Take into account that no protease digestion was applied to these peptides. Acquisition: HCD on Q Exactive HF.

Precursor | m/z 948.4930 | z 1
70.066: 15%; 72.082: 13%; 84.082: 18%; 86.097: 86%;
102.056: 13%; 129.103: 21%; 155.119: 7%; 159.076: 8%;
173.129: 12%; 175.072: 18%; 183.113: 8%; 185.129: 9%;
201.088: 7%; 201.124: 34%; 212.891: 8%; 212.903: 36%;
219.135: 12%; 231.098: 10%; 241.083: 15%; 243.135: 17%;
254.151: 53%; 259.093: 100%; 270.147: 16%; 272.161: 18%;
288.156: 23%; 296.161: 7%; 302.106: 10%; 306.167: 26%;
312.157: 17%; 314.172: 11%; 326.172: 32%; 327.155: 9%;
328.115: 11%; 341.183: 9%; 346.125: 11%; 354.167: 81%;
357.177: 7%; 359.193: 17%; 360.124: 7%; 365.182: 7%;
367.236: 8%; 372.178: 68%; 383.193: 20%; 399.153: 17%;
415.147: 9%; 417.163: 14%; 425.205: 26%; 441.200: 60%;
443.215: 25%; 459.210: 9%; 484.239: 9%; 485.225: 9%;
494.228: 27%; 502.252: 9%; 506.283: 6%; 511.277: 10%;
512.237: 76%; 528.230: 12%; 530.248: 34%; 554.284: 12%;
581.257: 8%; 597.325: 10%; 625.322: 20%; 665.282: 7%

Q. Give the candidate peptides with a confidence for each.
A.
- EEIASISSL (0.99)

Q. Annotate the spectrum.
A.
L/I immonium 86.097
a(1) 102.056
y(2)-H2O 201.124
y(2) 219.135
a(2) 231.098
int. IAS-H2O 254.151
b(2) 259.093
int. IAS 272.161
y(3)-H2O 288.156
int. EIA-H2O 296.161
y(3) 306.167
int. EIA 314.172
int. ASIS 359.193
b(3) 372.178
b(4)-H2O 425.205
b(4) 443.215
a(5) 502.252
y(5) 506.283
b(5)-H2O 512.237
b(5) 530.248
b(6)-H2O 625.322

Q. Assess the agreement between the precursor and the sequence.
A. By calculation the m/z is 948.4884, which means an error of +4.8 ppm.

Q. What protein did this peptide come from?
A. Rab GTPase-binding effector protein 1 (RABEP1, Q15276), residues 736 to 744.

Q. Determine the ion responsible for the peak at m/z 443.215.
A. At m/z 443.215 the ion is b(4), which denotes the first 4 residues (EEIA), charge 1+.